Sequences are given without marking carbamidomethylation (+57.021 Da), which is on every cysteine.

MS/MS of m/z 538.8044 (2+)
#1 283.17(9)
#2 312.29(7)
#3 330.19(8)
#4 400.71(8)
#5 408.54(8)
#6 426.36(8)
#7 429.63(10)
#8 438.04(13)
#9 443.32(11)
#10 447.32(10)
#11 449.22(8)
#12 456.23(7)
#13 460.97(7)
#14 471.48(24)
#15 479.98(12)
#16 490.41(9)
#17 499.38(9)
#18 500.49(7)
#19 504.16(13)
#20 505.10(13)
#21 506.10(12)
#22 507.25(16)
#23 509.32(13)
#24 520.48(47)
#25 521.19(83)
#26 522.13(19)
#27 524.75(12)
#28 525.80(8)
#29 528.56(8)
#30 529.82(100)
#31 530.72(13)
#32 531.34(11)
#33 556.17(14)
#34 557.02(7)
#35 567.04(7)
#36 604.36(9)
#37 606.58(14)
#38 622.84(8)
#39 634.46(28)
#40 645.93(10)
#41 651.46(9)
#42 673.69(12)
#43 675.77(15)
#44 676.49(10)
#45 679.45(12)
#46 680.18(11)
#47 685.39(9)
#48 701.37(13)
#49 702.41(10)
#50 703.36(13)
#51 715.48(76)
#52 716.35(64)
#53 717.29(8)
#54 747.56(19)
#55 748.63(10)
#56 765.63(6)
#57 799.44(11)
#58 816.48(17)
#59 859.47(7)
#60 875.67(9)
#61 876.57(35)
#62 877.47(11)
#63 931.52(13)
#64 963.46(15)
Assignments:
precursor-H2O^2 529.82
y4 521.19
y7 876.57
y5 634.46
y4 isotope 522.13
y6 747.56
b7 816.48
y8 963.46
b5 556.17
b6 703.36
b4 443.32
y7 isotope 877.47
y6 isotope 748.63
b6-H2O 685.39
b3 330.19
y7-NH3 859.47
b3-H2O 312.29
b5 isotope 557.02
Candidate: ISELIM(ox)LNK
How sure: very high
Elemental formula: C47H85N11O15S
Calculated mass: 1075.5947 Da
Mass error: -0.5 ppm
Share of listed intensity explained: 39%
Bond coverage: 7 of 8
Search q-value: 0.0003
Protein: Uncharacterized protein (KP509_07G019100, A0A8T2UCG8)
Organism: Ceratopteris richardii

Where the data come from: Sample source (organism): Ceratopteris richardii. The sample: run type: fraction series; material: frond extract; extract: native extract, size exclusion chromatography. Proteolysis was carried out with trypsin. Spectra were acquired on Orbitrap Fusion. Fragment m/z values are accurate only to about 0.5.